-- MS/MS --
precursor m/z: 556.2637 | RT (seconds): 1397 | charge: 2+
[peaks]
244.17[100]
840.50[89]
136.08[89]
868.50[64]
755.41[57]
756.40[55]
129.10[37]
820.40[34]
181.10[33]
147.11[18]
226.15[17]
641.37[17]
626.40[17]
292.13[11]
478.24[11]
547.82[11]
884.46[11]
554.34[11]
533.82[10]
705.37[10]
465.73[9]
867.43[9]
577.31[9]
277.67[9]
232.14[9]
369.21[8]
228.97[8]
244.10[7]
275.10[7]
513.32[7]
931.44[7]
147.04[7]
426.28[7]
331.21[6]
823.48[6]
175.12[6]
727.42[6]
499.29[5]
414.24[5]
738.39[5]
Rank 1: YQDQVM[+15.9949]VGR
Match confidence: 99%
Theoretical neutral mass: 1110.5128 Da | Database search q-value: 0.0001 | Neutral mass: 1110.513 Da
Assigned peaks: 136.08 [imm Y], 175.12 [y1], 232.14 [y2], 275.10 [b2-NH3], 292.13 [b2], 331.21 [y3], 414.24 [y4-CH4SO], 465.73 [y8-H2O²⁺], 478.24 [y4], 513.32 [y5-CH4SO], 577.31 [y5], 705.37 [y6], 756.40 [y7-CH4SO], 820.40 [y7], 884.46 [y8-CH4SO]
Probably co-isolated: RGVIQSNLPK (2+, m/z 556.33): 147.11 [y1], 244.17 [y2], 426.28 [b4], 554.34 [b5], 641.37 [b6], 755.41 [b7], 868.50 [b8]

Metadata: The sample: organism: Metallosphaera javensis; material: whole cells; treatment: none (host monoculture). Digestion: trypsin. Instrument and fragmentation method: Orbitrap Exploris 480, HCD.